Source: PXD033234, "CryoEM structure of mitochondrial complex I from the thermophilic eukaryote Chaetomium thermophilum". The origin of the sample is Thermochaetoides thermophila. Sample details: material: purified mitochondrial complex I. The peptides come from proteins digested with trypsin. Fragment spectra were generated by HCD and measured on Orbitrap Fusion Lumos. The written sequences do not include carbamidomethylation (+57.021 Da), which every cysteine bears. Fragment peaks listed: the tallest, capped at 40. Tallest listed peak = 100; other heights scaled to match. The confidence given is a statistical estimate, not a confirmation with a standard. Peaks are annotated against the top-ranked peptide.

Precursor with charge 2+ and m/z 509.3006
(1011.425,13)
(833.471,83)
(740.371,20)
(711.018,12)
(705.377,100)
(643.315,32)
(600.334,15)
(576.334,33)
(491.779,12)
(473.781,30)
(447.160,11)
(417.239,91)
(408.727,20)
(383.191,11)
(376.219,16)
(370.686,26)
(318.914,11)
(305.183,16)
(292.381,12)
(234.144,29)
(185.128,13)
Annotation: 234.144 [y2 +SK]; 305.183 [y3 +A]; 376.219 [y4 +A]; 576.334 [y6 +SL]; 705.377 [y7 +E]; 833.471 [y8 +K]; 417.239 [y8++]; 473.781 [y9++ +L]; 185.128 [b2 +AL]; 408.727 [y8-NH3++]
Putative peptide: ALKESLAASK, 99%
Formula: C44H80N12O15 | Precursor error: +0.0 ppm | Source protein: Exocyst complex component Sec8 (CTHT_0061930, G0SE01) | Position in protein: 172-181 | Species: Chaetomium thermophilum | Precursor neutral mass: 1016.587 Da